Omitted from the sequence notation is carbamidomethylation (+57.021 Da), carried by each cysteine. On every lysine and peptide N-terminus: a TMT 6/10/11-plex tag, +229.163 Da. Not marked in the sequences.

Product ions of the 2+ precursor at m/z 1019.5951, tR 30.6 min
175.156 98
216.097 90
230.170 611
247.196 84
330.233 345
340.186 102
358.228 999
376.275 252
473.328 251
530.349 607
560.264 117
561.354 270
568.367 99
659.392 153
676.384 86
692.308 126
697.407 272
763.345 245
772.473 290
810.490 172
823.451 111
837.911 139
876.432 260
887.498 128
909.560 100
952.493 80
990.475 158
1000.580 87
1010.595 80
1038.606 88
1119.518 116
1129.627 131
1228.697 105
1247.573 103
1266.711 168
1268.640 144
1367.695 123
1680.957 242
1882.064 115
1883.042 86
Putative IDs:
#1 QPLEIVELDLEGPK (confidence 0.99)
Calculated monoisotopic mass: 2037.1764 Da | Share of listed intensity explained: 67% | Bonds covered: 12 of 13 | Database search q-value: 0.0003 | From protein: S-(hydroxymethyl)glutathione dehydrogenase (adhC, A0A222ESM3) | Protein positions: 13-26 | Protein's organism: Qipengyuania flava | Order not fixed by the main ion series: P2-L3
Interpreted peaks:
* 376.275 = y1
* 473.328 = y2
* 530.349 = y3
* 659.392 = y4
* 772.473 = y5
* 887.498 = y6
* 1000.580 = y7
* 1129.627 = y8
* 1228.697 = y9
* 1680.957 = y13
* 358.228 = b1
* 568.367 = b3
* 697.407 = b4
* 810.490 = b5
* 909.560 = b6
* 1038.606 = b7
* 1266.711 = b9
* 330.233 = a1
* 1010.595 = parent-H2O++
* 340.186 = int. PLE
* 230.170 = tag ion

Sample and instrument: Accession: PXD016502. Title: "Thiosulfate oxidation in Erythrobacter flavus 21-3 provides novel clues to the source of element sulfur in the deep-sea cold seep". Species: Qipengyuania flava. The digesting enzyme was trypsin. MS instrument: Q Exactive Plus | fragmentation: HCD.